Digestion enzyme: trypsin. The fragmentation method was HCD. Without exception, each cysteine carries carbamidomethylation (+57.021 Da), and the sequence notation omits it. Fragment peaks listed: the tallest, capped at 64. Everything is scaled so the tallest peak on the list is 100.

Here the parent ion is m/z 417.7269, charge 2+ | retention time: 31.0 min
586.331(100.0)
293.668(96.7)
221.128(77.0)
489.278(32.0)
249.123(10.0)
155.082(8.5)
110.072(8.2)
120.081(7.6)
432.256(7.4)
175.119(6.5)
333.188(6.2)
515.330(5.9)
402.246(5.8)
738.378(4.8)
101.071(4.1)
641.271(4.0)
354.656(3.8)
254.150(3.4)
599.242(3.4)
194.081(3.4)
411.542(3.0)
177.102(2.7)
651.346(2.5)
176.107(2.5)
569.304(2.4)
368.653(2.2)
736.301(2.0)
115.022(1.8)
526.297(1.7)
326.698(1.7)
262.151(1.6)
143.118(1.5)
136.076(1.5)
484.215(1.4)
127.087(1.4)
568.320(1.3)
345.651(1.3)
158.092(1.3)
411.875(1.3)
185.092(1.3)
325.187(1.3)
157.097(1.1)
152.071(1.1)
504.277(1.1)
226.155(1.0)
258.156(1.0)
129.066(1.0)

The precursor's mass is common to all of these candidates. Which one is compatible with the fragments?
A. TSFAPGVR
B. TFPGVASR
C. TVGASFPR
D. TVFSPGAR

Candidate B. b and y ions matched in the spectrum: 1 for A, 8 for B, 1 for C and 1 for D.

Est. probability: 99%
Peak assignments: immonium F 120.081; int. PG-CO 127.087; int. PG 155.082; int. GV 157.097; y1-NH3 158.092; y1 175.119; a2 221.128; b2 249.123; int. PGV 254.150; y2 262.151; y6(2+) 293.668; int. PGVA 325.187; y3 333.188; y4 432.256; y5 489.278; y6-H2O 568.320; y6-NH3 569.304; y6 586.331